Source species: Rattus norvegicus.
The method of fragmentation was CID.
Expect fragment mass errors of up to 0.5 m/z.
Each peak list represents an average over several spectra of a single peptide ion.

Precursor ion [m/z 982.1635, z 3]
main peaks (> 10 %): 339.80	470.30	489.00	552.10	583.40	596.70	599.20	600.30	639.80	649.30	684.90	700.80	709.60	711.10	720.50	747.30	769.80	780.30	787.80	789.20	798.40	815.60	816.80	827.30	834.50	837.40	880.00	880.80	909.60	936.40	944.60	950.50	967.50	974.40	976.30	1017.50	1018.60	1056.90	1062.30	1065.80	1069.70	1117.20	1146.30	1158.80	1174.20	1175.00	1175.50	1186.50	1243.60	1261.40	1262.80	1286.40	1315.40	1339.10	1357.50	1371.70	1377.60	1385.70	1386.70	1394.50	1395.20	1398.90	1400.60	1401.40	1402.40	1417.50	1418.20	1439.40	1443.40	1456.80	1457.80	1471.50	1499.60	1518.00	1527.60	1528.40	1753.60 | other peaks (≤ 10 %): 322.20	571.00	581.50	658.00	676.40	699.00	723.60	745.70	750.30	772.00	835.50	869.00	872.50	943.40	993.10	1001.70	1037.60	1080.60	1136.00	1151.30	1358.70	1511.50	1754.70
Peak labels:
ion	m/z
y21^2	1065.80
y17^2	880.00
b14 or b27^2	1385.70
y27^2	1394.50
b11	1186.50
b18	1753.60
b5	599.20
b7 or y15^2	815.60
y10^2	596.70
b16	1527.60
parent-18^3	976.30
b7-17	798.40
y12^2	709.60
y12	1417.50
b12	1243.60
b16 13C	1528.40
y18^2	944.60
b15	1456.80
b5 13C	600.30
y14^2	780.30
y8-17	974.40
b4	470.30
b22^2	1069.70
y5^2	339.80
b15 13C	1457.80
b18 13C	1754.70
b9	943.40
b8	872.50
b13^2	658.00
y19^2	1001.70
Possible sequences:
  RLSLESEGANEGAAAAPELSALEEAFRR	99%
Formula: C124H202N38O45
Explained intensity: 40%
Cleavages seen: 16 of 27
From protein: Tubulin polymerization-promoting protein (Tppp, D3ZQL7)
Position in protein: 29-56
Taxon: Rattus norvegicus